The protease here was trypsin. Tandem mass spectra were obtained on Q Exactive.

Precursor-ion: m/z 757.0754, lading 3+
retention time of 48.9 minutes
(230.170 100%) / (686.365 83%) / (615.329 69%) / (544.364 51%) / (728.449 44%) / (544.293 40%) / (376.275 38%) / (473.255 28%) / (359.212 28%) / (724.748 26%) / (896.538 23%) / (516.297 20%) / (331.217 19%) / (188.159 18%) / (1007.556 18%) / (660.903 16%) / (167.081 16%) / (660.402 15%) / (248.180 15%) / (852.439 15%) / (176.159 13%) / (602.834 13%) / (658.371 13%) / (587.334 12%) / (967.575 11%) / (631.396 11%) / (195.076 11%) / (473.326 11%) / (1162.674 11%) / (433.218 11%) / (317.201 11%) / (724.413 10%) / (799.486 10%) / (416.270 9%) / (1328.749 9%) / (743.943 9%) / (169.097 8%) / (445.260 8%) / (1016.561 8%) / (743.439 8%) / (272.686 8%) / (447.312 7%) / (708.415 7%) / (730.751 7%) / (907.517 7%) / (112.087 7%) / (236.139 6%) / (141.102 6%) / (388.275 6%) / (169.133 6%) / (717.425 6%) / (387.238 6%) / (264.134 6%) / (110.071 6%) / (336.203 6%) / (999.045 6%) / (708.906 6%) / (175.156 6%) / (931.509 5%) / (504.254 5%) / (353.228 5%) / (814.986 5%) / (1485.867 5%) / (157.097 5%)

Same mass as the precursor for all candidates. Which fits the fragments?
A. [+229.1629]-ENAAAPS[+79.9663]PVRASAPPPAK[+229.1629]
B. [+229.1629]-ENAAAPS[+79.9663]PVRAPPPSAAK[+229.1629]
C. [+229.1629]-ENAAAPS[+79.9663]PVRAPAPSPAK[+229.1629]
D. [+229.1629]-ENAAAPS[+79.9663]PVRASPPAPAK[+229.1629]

Best fit: C
The counts of b and y ions that match are 12 for A, 11 for B, 15 for C and 12 for D.

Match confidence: 99%
Identified fragments: imm(R-NH3) = 112.087; internal AP-CO = 141.102; internal AP = 169.097; whole tag = 230.170; y(3)^2 = 272.686; a(1) = 331.217; internal PVR = 353.228; b(1) = 359.212; y(1) = 376.275; a(2) = 445.260; y(2) = 447.312; b(2) = 473.255; a(3) = 516.297; b(3) = 544.293; y(3) = 544.364; a(4) = 587.334; b(10)-H3PO4^2 = 602.834; b(4) = 615.329; y(4) = 631.396; a(5) = 658.371; y(11)^2 = 660.402; y(11)^2+i = 660.903; b(5) = 686.365; prec-H3PO4^3 = 724.413; y(5) = 728.449; y(13)-H3PO4^2 = 743.439; y(13)-H3PO4^2+i = 743.943; y(6) = 799.486; b(7)-H3PO4 = 852.439; y(7) = 896.538; y(8) = 967.575; y(13)-H3PO4 = 1485.867